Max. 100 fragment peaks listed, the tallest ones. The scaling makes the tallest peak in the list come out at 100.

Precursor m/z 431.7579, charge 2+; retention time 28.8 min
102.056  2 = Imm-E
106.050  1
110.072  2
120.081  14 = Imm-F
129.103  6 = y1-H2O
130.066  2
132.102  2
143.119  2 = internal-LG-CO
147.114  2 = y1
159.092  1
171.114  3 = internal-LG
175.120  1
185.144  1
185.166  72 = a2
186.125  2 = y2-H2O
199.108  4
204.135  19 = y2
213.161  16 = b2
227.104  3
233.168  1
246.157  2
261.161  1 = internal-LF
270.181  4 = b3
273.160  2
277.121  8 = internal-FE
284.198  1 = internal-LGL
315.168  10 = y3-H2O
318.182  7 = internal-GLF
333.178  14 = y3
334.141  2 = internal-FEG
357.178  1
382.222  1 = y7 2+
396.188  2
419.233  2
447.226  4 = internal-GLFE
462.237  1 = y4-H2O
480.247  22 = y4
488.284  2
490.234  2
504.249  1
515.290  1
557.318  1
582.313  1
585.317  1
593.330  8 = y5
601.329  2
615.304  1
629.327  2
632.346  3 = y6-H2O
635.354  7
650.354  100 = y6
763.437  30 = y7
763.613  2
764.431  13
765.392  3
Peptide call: VLGLFEGK
Confidence: confident, 99%
Modified residues: none; Formula: C41H67N9O11; Mass error: +6.1 ppm; Share of listed intensity explained: 84%; Bonds covered: 7 of 7; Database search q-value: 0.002; Residues the ladder does not order: none

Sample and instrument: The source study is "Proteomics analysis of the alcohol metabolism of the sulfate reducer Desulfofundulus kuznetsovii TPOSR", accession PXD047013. The sample was prepared from Desulfofundulus sp. TPOSR. The sample: strain: TPOSR (DSM 110707); genome: GCF_011393055.1; material: cells; treatment: methanol (20 mM) as electron donor; time: mid-exponential phase. For digestion, trypsin was used. Mass spectrometer Orbitrap Exploris 480, fragmentation HCD.